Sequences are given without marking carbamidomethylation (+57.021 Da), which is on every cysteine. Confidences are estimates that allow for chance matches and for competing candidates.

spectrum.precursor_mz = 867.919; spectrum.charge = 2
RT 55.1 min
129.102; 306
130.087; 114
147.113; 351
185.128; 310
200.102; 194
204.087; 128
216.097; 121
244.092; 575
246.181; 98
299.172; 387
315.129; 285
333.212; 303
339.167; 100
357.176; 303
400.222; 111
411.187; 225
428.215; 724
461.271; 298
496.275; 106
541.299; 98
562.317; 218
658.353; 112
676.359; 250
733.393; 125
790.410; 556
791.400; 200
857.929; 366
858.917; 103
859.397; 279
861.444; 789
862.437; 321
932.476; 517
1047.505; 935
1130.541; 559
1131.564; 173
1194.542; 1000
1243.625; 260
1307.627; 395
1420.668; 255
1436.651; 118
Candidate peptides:
- LANEIM[Oxidation]DAANNTGASVK 99%
Formula: C70H119N21O28S
Calculated mass: 1733.8254 Da
Peak assignments: [(1194.542, "y12"), (1047.505, "y11"), (861.444, "y9"), (428.215, "b4"), (244.092, "int NE"), (1130.541, "y12-CH4SO"), (790.410, "y8"), (932.476, "y10"), (1307.627, "y13"), (299.172, "b3"), (147.113, "y1"), (185.128, "b2"), (129.102, "y1-H2O"), (333.212, "y3"), (357.176, "int NEI"), (461.271, "y5"), (315.129, "int ANE"), (859.397, "precursor-NH3++"), (1243.625, "y13-CH4SO"), (676.359, "y7"), (411.187, "b4-NH3"), (562.317, "y6"), (216.097, "int NT"), (1436.651, "y14"), (130.087, "y1-NH3"), (658.353, "y7-H2O"), (400.222, "a4"), (858.917, "precursor-H2O++"), (339.167, "int NEI-H2O"), (246.181, "y2"), (541.299, "b5")]

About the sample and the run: Enzymatic digestion was performed using trypsin.